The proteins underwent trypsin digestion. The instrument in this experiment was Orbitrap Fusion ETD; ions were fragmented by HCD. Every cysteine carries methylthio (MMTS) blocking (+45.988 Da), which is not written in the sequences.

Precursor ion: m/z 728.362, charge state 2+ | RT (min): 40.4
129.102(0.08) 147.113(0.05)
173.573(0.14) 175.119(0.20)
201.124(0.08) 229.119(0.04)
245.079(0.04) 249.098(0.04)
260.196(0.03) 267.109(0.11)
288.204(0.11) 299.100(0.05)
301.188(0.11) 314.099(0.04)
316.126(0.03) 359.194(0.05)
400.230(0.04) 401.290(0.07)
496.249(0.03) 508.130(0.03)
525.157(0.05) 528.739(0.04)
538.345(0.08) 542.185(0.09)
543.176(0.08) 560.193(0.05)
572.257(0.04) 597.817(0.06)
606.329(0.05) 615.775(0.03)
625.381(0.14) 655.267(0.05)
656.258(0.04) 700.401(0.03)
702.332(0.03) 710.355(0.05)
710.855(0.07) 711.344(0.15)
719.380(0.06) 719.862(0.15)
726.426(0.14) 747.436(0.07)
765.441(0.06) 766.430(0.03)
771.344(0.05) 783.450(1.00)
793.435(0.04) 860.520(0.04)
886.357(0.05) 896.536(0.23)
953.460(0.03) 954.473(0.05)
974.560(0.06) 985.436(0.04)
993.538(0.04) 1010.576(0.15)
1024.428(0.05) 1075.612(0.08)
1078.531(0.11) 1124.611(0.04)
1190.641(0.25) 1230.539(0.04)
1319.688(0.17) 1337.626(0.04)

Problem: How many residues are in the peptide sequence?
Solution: Length: 13 residues.

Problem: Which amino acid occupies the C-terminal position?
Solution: Arginine, written R.

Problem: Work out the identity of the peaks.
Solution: 783.45 (y7), 896.54 (y8), 175.12 (y1), 1010.58 (y9), 719.86 (precursor-NH3(2+)), 726.43 (y6), 625.38 (y5), 288.20 (y2), 542.19 (b5-H2O), 538.35 (y4), 543.18 (b5-NH3), 401.29 (y3), 597.82 (y11-NH3(2+)), 765.44 (y7-H2O), 655.27 (b6-H2O), 606.33 (y11(2+)), 560.19 (b5), 359.19 (internal LGTS), 656.26 (b6-NH3), 993.54 (y9-NH3), 245.08 (b2), 1124.61 (y10), 314.10 (b3-H2O), 316.13 (internal SNN), 766.43 (y7-NH3)

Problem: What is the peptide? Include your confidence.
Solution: EDSNNLGTSHLLR, 99%

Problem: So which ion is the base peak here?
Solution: m/z 783.450 is due to y7, that is, the last 7 residues (GTSHLLR), charge 1+.

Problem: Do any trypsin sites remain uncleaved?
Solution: No.

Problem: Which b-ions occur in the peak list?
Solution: b2 and b5.